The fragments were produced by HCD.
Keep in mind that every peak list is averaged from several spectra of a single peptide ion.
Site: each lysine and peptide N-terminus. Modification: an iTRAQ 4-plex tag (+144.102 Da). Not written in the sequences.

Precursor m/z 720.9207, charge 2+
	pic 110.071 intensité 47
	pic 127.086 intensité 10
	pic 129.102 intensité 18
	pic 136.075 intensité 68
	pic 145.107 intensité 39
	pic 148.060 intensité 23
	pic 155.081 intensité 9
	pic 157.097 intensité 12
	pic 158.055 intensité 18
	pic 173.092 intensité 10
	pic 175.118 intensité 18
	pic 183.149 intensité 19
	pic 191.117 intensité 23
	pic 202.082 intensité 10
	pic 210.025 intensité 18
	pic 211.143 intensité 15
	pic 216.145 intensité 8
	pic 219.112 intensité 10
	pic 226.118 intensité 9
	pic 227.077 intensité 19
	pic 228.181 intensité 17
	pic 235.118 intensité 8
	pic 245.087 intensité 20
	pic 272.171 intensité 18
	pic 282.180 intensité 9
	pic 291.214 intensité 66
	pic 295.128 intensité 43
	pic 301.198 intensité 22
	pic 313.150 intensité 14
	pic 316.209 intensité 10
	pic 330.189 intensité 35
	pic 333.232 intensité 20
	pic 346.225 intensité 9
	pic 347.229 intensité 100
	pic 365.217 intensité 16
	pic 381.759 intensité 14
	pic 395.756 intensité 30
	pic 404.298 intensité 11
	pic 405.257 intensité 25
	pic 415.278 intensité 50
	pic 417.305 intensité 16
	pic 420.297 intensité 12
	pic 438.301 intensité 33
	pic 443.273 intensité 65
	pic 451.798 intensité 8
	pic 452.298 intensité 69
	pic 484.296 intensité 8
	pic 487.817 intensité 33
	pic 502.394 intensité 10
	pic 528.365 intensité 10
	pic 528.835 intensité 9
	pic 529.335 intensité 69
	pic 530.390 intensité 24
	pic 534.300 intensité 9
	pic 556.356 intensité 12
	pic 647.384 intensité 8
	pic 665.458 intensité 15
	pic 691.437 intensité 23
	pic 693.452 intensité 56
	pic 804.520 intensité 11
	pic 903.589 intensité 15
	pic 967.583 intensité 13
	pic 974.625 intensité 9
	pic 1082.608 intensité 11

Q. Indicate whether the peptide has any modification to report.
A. The answer is no.

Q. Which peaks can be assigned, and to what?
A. 148.060 (y1) | 295.128 (y2) | 417.305 (b1) | 530.390 (b2) | 693.452 (b3) | 903.589 (b5) | 452.298 (b5 2+) | 974.625 (b6) | 487.817 (b6 2+) | 529.335 (b7-H2O 2+) | 502.394 (a2) | 665.458 (a3) | 282.180 (internal PLA) | 136.075 (immonium Y) | 145.107 (cleaved tag)

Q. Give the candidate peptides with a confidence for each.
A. KIYPLATAFE
ID confidence: secure
Also possible: nothing close

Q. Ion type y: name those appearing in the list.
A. y1 and y2.

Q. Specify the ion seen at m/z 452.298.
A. Ion: b5 2+. m/z: 452.298. Corresponds to the first 5 residues (KIYPL), charge 2+.

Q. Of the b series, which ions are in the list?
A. b1, b2, b3, b5 and b6.